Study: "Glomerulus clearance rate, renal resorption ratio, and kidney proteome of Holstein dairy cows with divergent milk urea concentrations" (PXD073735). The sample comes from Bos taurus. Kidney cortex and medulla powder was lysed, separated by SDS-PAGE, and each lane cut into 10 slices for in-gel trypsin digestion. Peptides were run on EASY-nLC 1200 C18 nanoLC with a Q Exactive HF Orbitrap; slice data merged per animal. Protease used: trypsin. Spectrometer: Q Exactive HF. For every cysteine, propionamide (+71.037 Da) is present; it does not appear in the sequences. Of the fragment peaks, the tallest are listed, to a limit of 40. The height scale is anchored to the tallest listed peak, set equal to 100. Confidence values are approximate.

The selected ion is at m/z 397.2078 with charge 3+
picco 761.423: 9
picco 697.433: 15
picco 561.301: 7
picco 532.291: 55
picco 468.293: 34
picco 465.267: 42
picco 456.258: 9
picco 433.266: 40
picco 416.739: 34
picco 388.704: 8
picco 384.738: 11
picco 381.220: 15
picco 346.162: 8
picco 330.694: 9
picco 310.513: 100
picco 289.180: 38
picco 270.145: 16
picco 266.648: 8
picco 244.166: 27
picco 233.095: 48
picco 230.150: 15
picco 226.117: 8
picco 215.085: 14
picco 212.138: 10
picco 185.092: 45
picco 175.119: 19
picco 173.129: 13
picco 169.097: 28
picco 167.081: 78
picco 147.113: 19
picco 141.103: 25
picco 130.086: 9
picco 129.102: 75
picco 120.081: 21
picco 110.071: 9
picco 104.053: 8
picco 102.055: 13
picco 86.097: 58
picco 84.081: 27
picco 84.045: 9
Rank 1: EMPATKPLM(+15.99)R
Assignment confidence: near certain
Modifications: oxidation on M9; Molecular formula: C50H88N14O15S2; Calculated monoisotopic mass: 1188.5995 Da; Error: +1.7 ppm; Cleavages seen: 6 of 9; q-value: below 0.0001; Protein match: Acyl-CoA dehydrogenase family member 10 (LOC511425, A0AAA9TJ26); Species: Bos taurus; Observed mass: 1188.602 Da; Residues whose order the peaks leave open: E1-M2, P7-M9
Explained peaks: 175.119 [y1], 532.291 [y4], 266.648 [y4^2], 330.694 [y5^2], 761.423 [y6], 381.220 [y6^2], 416.739 [y7^2], 465.267 [y8^2], 310.513 [y8^3], 468.293 [y4-CH4SO], 697.433 [y6-CH4SO], 384.738 [y7-CH4SO^2], 433.266 [y8-CH4SO^2], 456.258 [y8-H2O^2], 102.055 [a1], 233.095 [a2], 270.145 [internal PAT], 84.045 [imm(E-H2O)], 84.081 [imm(K-NH3)], 86.097 [imm(L/I)], 104.053 [imm(M)]